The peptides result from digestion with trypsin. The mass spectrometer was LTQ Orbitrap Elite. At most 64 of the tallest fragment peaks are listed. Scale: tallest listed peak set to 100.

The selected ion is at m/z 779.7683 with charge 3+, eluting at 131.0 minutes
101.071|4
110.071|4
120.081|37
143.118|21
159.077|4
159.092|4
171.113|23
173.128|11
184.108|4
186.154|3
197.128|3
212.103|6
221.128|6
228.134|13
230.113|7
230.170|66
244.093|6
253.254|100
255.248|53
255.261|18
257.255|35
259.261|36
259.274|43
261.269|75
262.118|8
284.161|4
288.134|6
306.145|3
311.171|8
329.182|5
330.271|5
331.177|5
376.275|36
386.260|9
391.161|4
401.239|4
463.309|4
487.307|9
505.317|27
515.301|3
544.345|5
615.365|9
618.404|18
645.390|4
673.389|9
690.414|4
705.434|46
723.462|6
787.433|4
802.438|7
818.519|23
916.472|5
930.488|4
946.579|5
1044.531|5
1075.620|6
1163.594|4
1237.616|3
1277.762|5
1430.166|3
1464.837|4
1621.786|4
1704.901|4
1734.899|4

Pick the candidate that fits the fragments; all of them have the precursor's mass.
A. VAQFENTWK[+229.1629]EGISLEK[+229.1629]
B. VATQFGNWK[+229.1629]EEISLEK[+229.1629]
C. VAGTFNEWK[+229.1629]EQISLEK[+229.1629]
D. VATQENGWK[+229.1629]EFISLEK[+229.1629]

Answer C: VAGTFNEWK[+229.1629]EQISLEK[+229.1629]. In terms of matched b and y ions, the counts are 6 for A, 6 for B, 10 for C and 6 for D.

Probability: 0.99
Fragment matches:
101.07,imm(Q)
120.08,imm(F)
143.12,a2
159.09,imm(W)
171.11,b2
212.10,int(AGT-H2O)
228.13,b3
230.11,int(AGT)
230.17,tag ion
288.13,int(GTF-H2O)
306.15,int(GTF)
311.17,b4-H2O
329.18,b4
376.28,y1
391.16,int(FNE)
487.31,y2-H2O
505.32,y2
615.37,int(K[+229.1629]EQ)
618.40,y3
673.39,int(EWK[+229.1629])
705.43,y4
787.43,int(NEWK[+229.1629])
818.52,y5
946.58,y6
1075.62,y7